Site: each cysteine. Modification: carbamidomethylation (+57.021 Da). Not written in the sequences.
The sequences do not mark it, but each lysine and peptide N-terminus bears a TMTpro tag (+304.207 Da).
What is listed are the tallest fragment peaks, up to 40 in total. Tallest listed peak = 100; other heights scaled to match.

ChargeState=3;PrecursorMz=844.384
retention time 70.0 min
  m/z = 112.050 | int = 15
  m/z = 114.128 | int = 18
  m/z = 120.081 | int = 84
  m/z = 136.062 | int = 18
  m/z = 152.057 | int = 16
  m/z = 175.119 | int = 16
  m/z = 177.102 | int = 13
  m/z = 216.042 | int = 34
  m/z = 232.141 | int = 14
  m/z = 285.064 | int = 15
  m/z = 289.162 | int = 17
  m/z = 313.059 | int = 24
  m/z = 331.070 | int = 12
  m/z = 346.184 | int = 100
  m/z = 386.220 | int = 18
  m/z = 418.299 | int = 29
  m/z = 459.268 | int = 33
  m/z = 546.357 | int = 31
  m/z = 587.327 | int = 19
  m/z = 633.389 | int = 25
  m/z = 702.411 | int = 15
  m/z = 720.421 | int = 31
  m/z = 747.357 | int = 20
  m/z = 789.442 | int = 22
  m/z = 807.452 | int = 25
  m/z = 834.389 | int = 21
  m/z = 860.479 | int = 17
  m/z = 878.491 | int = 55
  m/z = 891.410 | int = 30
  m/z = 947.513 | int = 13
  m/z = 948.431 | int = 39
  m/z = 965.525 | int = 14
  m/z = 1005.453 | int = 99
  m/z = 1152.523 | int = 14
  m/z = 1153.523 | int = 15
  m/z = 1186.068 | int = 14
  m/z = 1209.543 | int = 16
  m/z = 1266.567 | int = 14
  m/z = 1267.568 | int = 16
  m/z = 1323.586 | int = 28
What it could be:
* LQSSSASY[Phospho]GGGFGGGSCQLGGGR (0.75)
* LQSSSAS[Phospho]YGGGFGGGSCQLGGGR (0.25)
Positional isomers that this scan does not fully resolve.
Protein match: Keratin, type I cytoskeletal 13 (KRT13, P13646); Taxon: Homo sapiens
Matched peaks for the leading candidate:
mz,ion
175.119,y1
232.141,y2
289.162,y3
346.184,y4
459.268,y5
587.327,y6
747.357,y7
834.389,y8
891.410,y9
948.431,y10
1005.453,y11
1152.523,y12
1209.543,y13
1266.567,y14
1323.586,y15
418.299,b1
546.357,b2
633.389,b3
720.421,b4
807.452,b5
878.491,b6
965.525,b7
702.411,b4-H2O
789.442,b5-H2O
860.479,b6-H2O
947.513,b7-H2O
313.059,int SY[Phospho]-H2O
331.070,int SY[Phospho]
120.081,imm(F)
216.042,imm(Y(ph))
1153.523,y12 M+1
1267.568,y14 M+1

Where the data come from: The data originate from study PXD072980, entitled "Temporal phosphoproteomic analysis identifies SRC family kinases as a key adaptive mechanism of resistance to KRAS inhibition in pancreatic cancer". The origin of the sample is Homo sapiens. Sample conditions: material: pancreatic cancer cells. The digestion used trypsin. MS2 spectra: HCD, acquired on Orbitrap Exploris 480.